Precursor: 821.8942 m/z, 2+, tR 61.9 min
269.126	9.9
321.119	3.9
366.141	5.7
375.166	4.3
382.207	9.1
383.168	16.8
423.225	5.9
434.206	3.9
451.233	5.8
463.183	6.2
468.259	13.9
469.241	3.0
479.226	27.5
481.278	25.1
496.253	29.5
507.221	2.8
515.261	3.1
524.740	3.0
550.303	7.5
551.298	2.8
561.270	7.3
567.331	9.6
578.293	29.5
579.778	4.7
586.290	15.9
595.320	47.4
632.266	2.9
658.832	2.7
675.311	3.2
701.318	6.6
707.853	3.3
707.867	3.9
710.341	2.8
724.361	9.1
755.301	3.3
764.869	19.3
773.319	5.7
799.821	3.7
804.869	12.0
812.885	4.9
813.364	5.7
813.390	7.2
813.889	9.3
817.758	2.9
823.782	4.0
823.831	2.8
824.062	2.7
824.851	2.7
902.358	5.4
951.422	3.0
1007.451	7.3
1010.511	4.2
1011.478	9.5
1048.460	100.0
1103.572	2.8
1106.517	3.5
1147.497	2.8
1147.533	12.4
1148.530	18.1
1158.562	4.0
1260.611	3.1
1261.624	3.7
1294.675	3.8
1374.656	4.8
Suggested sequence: NPGNLVPSYDYFEK
Reliability: 0.99
Alternative assignments: none in contention
Modifications: none | Chemical formula: C76H107N17O24 | Share of listed intensity explained: 69% | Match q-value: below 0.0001 | Neutral mass: 1641.774 Da | Order not shown by the fragments: P2-G3, S8-Y9, F12-K14
Ion assignments:
269.126	9.9 (b_3)
321.119	3.9 (?)
366.141	5.7 (b_4-NH3)
375.166	4.3 (?)
382.207	9.1 (internal-PGNL)
383.168	16.8 (b_4)
423.225	5.9 (y_3)
434.206	3.9 (?)
451.233	5.8 (?)
463.183	6.2 (internal-PSYD)
468.259	13.9 (a_5)
469.241	3.0 (?)
479.226	27.5 (b_5-NH3)
481.278	25.1 (internal-PGNLV)
496.253	29.5 (b_5)
507.221	2.8 (?)
515.261	3.1 (?)
524.740	3.0 (y_8 2+)
550.303	7.5 (?)
551.298	2.8 (?)
561.270	7.3 (?)
567.331	9.6 (?)
578.293	29.5 (b_6-NH3)
579.778	4.7 (?)
586.290	15.9 (y_4)
595.320	47.4 (b_6)
632.266	2.9 (?)
658.832	2.7 (?)
675.311	3.2 (?)
701.318	6.6 (y_5)
707.853	3.3 (?)
707.867	3.9 (?)
710.341	2.8 (?)
724.361	9.1 (?)
755.301	3.3 (?)
764.869	19.3 (y_13 2+)
773.319	5.7 (internal-PSYDYF)
799.821	3.7 (?)
804.869	12.0 (?)
812.885	4.9 (parent-H2O 2+)
813.364	5.7 (?)
813.390	7.2 (parent-NH3 2+)
813.889	9.3 (parent-NH3 2+ iso1)
817.758	2.9 (?)
823.782	4.0 (?)
823.831	2.8 (?)
824.062	2.7 (?)
824.851	2.7 (?)
902.358	5.4 (?)
951.422	3.0 (y_7)
1007.451	7.3 (?)
1010.511	4.2 (?)
1011.478	9.5 (?)
1048.460	100.0 (y_8)
1103.572	2.8 (?)
1106.517	3.5 (?)
1147.497	2.8 (?)
1147.533	12.4 (y_9)
1148.530	18.1 (?)
1158.562	4.0 (?)
1260.611	3.1 (y_10)
1261.624	3.7 (y_10 iso1)
1294.675	3.8 (?)
1374.656	4.8 (y_11)

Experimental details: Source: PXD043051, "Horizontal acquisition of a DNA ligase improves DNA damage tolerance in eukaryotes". organism=Adineta vaga. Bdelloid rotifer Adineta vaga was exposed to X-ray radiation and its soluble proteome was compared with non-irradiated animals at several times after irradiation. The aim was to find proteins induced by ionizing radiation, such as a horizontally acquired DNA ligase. Digestion enzyme: trypsin. Spectra from timsTOF Pro.